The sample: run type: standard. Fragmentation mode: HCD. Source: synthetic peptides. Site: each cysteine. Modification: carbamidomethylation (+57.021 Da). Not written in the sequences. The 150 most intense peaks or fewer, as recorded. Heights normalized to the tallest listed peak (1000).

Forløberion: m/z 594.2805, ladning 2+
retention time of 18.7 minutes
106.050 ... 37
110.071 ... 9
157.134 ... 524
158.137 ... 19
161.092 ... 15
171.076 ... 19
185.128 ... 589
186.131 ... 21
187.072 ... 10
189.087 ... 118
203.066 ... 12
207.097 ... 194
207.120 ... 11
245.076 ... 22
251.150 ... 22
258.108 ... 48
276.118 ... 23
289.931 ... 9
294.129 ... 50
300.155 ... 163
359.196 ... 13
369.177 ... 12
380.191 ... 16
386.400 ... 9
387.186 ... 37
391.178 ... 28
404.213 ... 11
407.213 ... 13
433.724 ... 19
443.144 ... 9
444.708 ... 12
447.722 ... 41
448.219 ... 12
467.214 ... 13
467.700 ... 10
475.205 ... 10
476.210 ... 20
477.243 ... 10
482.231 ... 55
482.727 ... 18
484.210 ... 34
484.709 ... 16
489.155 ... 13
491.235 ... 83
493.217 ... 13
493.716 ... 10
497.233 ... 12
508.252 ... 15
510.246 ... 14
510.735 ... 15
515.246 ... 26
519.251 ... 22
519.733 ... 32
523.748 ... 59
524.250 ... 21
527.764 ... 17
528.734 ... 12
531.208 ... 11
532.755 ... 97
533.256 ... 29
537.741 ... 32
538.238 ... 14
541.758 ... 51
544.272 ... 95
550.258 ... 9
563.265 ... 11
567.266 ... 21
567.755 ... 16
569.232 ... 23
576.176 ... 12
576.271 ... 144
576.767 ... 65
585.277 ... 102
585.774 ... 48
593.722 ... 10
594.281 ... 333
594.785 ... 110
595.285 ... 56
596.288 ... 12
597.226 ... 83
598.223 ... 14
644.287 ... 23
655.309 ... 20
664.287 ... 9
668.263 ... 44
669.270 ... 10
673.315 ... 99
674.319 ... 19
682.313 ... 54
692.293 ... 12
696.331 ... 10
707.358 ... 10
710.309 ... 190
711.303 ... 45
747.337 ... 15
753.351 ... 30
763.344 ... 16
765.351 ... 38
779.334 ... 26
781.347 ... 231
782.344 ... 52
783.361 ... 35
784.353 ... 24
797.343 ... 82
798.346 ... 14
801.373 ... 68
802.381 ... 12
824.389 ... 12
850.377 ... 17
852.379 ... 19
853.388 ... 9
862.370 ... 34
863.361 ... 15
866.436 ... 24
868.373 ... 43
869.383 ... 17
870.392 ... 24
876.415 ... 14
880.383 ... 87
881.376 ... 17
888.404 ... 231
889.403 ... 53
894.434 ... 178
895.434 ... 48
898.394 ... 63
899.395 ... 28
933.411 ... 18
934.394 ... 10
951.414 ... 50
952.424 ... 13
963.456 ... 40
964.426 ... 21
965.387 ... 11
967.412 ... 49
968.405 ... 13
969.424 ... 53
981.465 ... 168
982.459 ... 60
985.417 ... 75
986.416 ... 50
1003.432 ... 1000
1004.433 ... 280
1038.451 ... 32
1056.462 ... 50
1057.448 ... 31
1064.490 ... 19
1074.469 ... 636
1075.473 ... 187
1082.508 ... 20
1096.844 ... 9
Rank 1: IADSQEHISTS
Confidence: firm
Not ruled out: none found
Calculated monoisotopic mass: 1186.5466 Da | Matched intensity: 76% | Bond coverage: 10 of 10 | Observed mass: 1186.546 Da | Order not shown by the fragments: none
Annotated peaks:
* 106.05 = y(1)
* 110.07 = imm(H)
* 157.13 = a(2)
* 158.14 = a(2)+i
* 185.13 = b(2)
* 186.13 = b(2)+i
* 187.07 = AD internal
* 189.09 = y(2)-H2O
* 203.07 = DS internal
* 207.10 = y(2)
* 251.15 = HI internal
* 258.11 = QE internal
* 276.12 = y(3)-H2O
* 294.13 = y(3)
* 300.16 = b(3)
* 369.18 = b(4)-H2O
* 380.19 = EHI internal
* 387.19 = b(4)
* 391.18 = b(7)^2
* 407.21 = y(4)
* 444.71 = y(8)^2
* 447.72 = b(8)^2
* 448.22 = b(8)^2+i
* 482.23 = b(9)-H2O^2
* 482.73 = b(9)-NH3^2
* 491.24 = b(9)^2
* 493.22 = y(9)-H2O^2
* 493.72 = y(9)-H2O^2+i
* 497.23 = b(5)-H2O
* 508.25 = QEHI internal
* 515.25 = b(5)
* 528.73 = y(10)-H2O^2
* 532.76 = b(10)-H2O^2
* 533.26 = b(10)-H2O^2+i
* 537.74 = y(10)^2
* 538.24 = y(10)^2+i
* 541.76 = b(10)^2
* 544.27 = y(5)
* 585.28 = precursor-H2O^2
* 585.77 = precursor-H2O^2+i
* 594.28 = precursor^2
* 594.79 = precursor^2+i
* 595.29 = precursor^2+2i
* 644.29 = b(6)
* 655.31 = y(6)-H2O
* 673.32 = y(6)
* 674.32 = y(6)+i
* 753.35 = a(7)
* 781.35 = b(7)
* 782.34 = b(7)+i
* 783.36 = y(7)-H2O
* 784.35 = y(7)-NH3
* 801.37 = y(7)
* 802.38 = y(7)+i
* 866.44 = a(8)
* 870.39 = y(8)-H2O
* 876.42 = b(8)-H2O
* 888.40 = y(8)
* 889.40 = y(8)+i
* 894.43 = b(8)
* 895.43 = b(8)+i
* 963.46 = b(9)-H2O
* 981.47 = b(9)
* 985.42 = y(9)-H2O
* 986.42 = y(9)-H2O+i
* 1003.43 = y(9)
* 1004.43 = y(9)+i
* 1056.46 = y(10)-H2O
* 1057.45 = y(10)-NH3
* 1074.47 = y(10)
* 1075.47 = y(10)+i
* 1082.51 = b(10)